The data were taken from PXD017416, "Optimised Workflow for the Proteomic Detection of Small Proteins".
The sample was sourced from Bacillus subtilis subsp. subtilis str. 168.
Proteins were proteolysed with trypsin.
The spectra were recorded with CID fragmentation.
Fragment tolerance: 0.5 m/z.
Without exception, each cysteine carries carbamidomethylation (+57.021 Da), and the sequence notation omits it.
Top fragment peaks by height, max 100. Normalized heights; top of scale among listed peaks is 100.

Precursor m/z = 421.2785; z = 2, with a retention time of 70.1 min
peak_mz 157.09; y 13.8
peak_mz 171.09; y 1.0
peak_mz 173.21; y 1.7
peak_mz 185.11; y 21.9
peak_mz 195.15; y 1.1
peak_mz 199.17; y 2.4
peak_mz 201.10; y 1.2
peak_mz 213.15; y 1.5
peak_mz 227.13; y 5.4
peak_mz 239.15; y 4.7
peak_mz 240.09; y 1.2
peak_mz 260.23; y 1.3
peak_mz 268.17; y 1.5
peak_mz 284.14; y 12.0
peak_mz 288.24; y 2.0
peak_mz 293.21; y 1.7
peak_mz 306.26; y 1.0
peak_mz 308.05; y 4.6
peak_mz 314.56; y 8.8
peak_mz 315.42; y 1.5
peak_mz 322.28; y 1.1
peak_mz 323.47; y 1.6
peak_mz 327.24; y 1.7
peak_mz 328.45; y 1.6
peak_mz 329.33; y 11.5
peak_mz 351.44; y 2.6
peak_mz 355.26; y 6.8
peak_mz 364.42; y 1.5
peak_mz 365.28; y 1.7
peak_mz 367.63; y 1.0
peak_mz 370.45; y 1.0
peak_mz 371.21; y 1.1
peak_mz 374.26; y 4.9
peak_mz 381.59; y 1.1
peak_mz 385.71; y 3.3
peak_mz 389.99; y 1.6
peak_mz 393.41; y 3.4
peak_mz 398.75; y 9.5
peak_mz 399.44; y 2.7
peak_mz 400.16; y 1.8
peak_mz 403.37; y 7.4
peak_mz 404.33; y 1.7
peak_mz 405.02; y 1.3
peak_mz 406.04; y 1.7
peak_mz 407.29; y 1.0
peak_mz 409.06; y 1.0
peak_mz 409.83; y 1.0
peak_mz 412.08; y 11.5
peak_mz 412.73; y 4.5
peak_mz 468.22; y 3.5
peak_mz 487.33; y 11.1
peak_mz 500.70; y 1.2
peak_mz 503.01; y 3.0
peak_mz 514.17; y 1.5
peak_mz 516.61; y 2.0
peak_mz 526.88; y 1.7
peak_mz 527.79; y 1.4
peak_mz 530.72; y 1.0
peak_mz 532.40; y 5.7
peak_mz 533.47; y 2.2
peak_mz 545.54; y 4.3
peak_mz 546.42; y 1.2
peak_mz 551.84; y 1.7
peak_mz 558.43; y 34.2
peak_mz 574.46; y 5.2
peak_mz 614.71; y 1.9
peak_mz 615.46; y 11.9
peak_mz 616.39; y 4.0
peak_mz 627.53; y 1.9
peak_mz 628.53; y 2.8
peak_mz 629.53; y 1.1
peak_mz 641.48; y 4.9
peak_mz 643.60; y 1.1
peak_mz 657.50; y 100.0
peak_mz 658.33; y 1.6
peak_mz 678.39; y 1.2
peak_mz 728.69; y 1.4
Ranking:
1) ALVALNLK (prob. 99%)
Modified residues: none
Intensity explained: 59%
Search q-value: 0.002
Source protein: DNA topoisomerase 4 subunit A (parC, Q45066)
Protein positions: 632-639
Neutral mass: 840.542 Da
Interpreted peaks: 157.09 a2, 185.11 b2, 284.14 b3, 329.33 y6²⁺, 355.26 b4, 374.26 y3, 412.08 parent-H2O²⁺, 468.22 b5, 487.33 y4, 558.43 y5, 657.50 y6, 658.33 y6 iso1